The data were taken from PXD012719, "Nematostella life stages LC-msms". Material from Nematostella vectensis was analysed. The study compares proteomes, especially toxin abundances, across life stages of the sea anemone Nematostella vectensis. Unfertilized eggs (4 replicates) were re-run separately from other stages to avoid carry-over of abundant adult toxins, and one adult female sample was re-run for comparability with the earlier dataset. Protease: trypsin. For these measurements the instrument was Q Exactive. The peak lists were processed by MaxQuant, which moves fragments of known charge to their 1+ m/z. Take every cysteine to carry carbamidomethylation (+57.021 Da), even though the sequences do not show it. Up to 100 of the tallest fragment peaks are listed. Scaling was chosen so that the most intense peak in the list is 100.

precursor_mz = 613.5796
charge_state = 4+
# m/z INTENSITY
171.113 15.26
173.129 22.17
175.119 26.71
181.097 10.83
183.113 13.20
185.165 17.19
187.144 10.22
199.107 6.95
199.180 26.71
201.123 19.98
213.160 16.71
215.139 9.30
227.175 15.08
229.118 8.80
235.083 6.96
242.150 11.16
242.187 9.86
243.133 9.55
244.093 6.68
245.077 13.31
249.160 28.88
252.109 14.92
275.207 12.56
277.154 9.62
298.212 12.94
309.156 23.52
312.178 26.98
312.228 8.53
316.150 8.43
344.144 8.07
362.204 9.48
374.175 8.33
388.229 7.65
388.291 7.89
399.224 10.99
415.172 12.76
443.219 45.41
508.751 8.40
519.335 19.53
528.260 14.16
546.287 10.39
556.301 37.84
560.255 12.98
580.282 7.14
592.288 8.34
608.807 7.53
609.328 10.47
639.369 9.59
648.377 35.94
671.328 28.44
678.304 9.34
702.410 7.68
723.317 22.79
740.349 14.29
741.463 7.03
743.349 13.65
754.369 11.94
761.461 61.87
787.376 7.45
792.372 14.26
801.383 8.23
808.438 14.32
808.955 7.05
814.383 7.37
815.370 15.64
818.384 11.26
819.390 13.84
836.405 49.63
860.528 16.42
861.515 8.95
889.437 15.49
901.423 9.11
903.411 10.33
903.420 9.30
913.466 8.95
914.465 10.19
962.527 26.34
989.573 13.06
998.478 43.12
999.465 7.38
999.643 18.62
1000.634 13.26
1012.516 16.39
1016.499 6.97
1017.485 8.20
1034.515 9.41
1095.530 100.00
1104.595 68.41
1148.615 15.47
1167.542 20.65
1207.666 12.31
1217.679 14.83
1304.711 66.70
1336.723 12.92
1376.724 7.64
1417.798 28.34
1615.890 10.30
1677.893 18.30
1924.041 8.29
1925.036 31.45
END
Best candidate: IYNHPPNPTISIDEVLEMLKK
Conf.: very high, 99%
Molecular formula: C111H179N27O33S | Calculated monoisotopic mass: 2450.2879 Da | Error: +0.6 ppm | Intensity explained: 37% | Source protein: CCR4-NOT transcription complex subunit 1 (NEMVEDRAFT_v1g90783, A7RRG5) | Precursor neutral mass: 2450.289 Da
Fragment annotation: {"y2": 275.21, "y3": 388.29, "y4": 519.34, "y5": 648.38, "y6": 761.46, "y7": 860.53, "y8": 989.57, "y9": 1104.60, "y10": 1217.68, "y11": 1304.71, "y12": 1417.80, "y14": 1615.89, "y17": 1924.04, "y17++": 962.53, "b2": 277.15, "b4": 528.26, "b7": 836.41, "b9": 1034.52, "b3-NH3": 374.18, "b7-H2O": 818.38, "b9-H2O": 1016.50, "b9-NH3": 1017.49, "b9-H2O++": 508.75, "b11-H2O++": 608.81, "b14-H2O++": 787.38, "a2": 249.16, "p-NH3++++": 609.33, "internal-PPN": 309.16, "internal-SID": 316.15, "internal-DEV": 344.14, "internal-PTIS": 399.22, "internal-YNH": 415.17}